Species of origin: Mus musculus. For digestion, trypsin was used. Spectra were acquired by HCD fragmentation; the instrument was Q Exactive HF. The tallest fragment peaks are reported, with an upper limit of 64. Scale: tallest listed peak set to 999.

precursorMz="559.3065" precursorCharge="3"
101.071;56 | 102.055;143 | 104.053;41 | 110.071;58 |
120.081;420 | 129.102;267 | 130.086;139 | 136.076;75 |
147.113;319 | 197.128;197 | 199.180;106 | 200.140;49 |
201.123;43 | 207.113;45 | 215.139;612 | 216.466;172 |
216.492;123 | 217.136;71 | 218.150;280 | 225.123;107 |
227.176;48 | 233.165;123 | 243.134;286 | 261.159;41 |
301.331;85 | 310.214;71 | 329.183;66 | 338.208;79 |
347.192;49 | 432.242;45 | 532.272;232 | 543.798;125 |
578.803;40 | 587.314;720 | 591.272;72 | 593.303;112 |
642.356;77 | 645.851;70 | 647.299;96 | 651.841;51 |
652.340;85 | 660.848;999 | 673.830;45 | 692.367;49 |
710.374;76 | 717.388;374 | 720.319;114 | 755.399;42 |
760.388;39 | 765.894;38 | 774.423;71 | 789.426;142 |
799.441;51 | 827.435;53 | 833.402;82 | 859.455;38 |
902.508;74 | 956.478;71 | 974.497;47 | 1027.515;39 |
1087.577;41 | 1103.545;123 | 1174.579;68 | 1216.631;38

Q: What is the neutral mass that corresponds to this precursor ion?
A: Taking the proton mass 1.00728 off the m/z and then multiplying by 3 gives 1674.898 Da.

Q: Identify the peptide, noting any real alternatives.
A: ELIFSARVLDGQEAK - 0.99

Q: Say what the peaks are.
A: imm(Q) 101.071 | a1 102.055 | imm(F) 120.081 | y1-H2O 129.102 | y1-NH3 130.086 | y1 147.113 | internal LI-CO 199.180 | y2-H2O 200.140 | y2-NH3 201.123 | a2 215.139 | y2 218.150 | b2-H2O 225.123 | internal LI 227.176 | internal IF-CO 233.165 | b2 243.134 | internal IF 261.159 | y3-H2O 329.183 | b3-H2O 338.208 | y3 347.192 | y5 532.272 | y10++ 543.798 | y11-NH3++ 578.803 | y11++ 587.314 | y6 647.299 | y12-H2O++ 651.841 | y12-NH3++ 652.340 | y12++ 660.848 | y13++ 717.388 | y7 760.388 | b7-H2O 799.441 | y8 859.455

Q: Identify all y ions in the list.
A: y1, y2, y3, y5, y6, y7, y8, y10, y11, y12 and y13.

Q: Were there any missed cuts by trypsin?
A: The sequence shows 1: after R7.

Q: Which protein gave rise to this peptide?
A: Methylglutaconyl-CoA hydratase, mitochondrial (Auh, Q9JLZ3), residues 210 to 224.

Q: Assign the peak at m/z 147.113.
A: The ion y1 accounts for m/z 147.113: the last residue (K), charge 1+.